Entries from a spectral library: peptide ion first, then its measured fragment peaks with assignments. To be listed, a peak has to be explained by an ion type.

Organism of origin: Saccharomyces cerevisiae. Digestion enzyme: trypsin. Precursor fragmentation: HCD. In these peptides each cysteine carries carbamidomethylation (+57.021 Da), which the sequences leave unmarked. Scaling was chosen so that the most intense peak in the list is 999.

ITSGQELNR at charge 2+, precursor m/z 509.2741
```
	84.045(27) (imm. E-H2O)
	86.097(999) (imm. L/I)
	87.056(32) (imm. N)
	101.072(30) (imm. Q)
	158.094(23) (y1-NH3)
	175.121(91) (y1)
	187.146(145) (a2)
	197.131(33) (b2-H2O)
	215.141(71) (b2)
	357.181(31) (int ELN)
	402.250(34) (y3)
	531.294(45) (y4)
	716.375(67) (y6)
	803.407(275) (y7)
	904.456(109) (y8)
```
Match probability: 99%

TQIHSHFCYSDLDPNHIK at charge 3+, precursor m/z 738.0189
```
	110.072(260) (imm. H)
	120.082(195) (imm. F)
	129.103(545) (y1-H2O)
	130.087(128) (y1-NH3)
	136.077(415) (imm. Y)
	147.114(316) (y1)
	212.105(114) (b2-H2O)
	230.115(653) (b2)
	260.199(142) (y2)
	349.168(147) (int PNH)
	397.259(142) (y3)
	462.249(114) (b4-H2O)
	480.261(140) (b4)
	506.231(331) (b8++)
	591.332(143) (y5-NH3)
	608.357(999) (y5)
	688.795(310) (b11++)
	704.354(176) (b6)
	723.383(172) (y6)
	802.852(246) (b13++)
	836.469(119) (y7)
	851.424(149) (b7)
	935.430(224) (y15++)
	951.499(186) (y8)
	991.973(228) (y16++)
	1038.532(288) (y9)
	1201.596(155) (y10)
	1361.628(103) (y11)
	1376.590(126) (b11)
```
Match probability: 99%